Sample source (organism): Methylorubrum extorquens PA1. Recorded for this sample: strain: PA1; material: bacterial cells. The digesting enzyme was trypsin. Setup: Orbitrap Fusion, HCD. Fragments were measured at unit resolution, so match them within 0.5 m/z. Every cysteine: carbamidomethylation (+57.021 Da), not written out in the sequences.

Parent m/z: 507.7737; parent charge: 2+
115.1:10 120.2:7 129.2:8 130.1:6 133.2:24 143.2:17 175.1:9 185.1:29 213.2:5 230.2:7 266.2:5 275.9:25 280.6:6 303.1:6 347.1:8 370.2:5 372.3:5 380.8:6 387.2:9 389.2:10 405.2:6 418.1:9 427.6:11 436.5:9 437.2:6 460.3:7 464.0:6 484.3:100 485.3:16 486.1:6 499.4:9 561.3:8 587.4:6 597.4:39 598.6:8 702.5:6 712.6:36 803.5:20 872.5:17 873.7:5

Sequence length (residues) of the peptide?
Its length is 9 residues.

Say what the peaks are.
y1 +R = 175.1, y3 +VL = 387.2, y4 +P = 484.3, y5 +L = 597.4, y6 +D = 712.6, y7 +C = 872.5, b2 +AA = 143.2, b3 +C = 303.1, b4 +D = 418.1, y3-NH3 = 370.2, a2 = 115.1, y4+i = 485.3, y7+i = 873.7

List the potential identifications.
{"AACDLPVLR": "99%"}

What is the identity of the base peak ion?
The ion at m/z 484.3 is y4, corresponding to the last 4 residues (PVLR), charge 1+.

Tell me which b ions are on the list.
b2, b3 and b4.